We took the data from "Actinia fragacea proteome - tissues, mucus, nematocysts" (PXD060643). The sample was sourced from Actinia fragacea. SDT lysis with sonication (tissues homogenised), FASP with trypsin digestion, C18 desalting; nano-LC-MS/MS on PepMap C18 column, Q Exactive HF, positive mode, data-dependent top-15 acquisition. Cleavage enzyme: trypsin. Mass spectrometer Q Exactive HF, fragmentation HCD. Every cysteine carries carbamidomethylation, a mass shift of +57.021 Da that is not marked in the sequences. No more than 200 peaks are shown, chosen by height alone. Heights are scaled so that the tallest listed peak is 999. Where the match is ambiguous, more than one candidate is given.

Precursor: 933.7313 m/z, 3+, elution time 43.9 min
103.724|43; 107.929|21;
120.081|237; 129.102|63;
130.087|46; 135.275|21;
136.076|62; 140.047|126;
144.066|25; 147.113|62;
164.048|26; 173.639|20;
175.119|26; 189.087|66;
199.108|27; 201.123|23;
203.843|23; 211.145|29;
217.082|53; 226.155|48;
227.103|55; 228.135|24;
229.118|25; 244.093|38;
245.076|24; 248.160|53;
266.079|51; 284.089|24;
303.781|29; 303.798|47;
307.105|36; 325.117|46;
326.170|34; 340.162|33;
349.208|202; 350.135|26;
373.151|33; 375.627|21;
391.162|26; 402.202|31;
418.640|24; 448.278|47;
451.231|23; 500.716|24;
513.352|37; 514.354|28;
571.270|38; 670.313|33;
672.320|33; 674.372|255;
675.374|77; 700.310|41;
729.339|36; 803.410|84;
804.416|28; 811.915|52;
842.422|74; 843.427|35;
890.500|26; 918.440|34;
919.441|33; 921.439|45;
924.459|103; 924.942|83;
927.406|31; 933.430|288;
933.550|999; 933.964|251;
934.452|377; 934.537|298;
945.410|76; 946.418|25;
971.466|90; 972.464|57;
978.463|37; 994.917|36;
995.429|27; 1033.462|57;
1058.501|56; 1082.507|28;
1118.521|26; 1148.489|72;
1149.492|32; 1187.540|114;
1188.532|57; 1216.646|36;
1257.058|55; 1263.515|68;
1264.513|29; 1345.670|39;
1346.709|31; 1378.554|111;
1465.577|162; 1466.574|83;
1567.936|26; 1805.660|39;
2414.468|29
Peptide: DTPKEESTGLEFSDDDDDEPEVTTK (prob. 0.99)
Mods: none | Molecular formula: C115H175N27O54 | Precursor error: -2.0 ppm | Share of listed intensity explained: 38% | Cleavages seen: 18 of 24 | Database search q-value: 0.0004 | Cleavage: one end was not made by the enzyme | Order not shown by the fragments: D1-T2, P3-E5, S7-G9, P20-E21
Peak assignments:
- 147.113: y1
- 248.160: y2
- 349.208: y3
- 448.278: y4
- 674.372: y6
- 803.410: y7
- 918.440: y8
- 1033.462: y9
- 1148.489: y10
- 1263.515: y11
- 1378.554: y12
- 1465.577: y13
- 217.082: b2
- 571.270: b5
- 700.310: b6
- 945.410: b9
- 1058.501: b10
- 1187.540: b11
- 129.102: y1-H2O
- 130.087: y1-NH3
- 927.406: b9-H2O
- 189.087: a2
- 672.320: a6
- 199.108: int(TP)
- 201.123: int(VT)
- 226.155: int(PK)
- 227.103: int(EP)
- 229.118: int(EV)
- 245.076: int(DE)
- 326.170: int(PEV)
- 350.135: int(FSD)
- 120.081: imm. F
- 675.374: y6 iso1
- 804.416: y7 iso1
- 919.441: y8 iso1
- 946.418: b9 iso1
- 1149.492: y10 iso1
- 1264.513: y11 iso1
- 1466.574: y13 iso1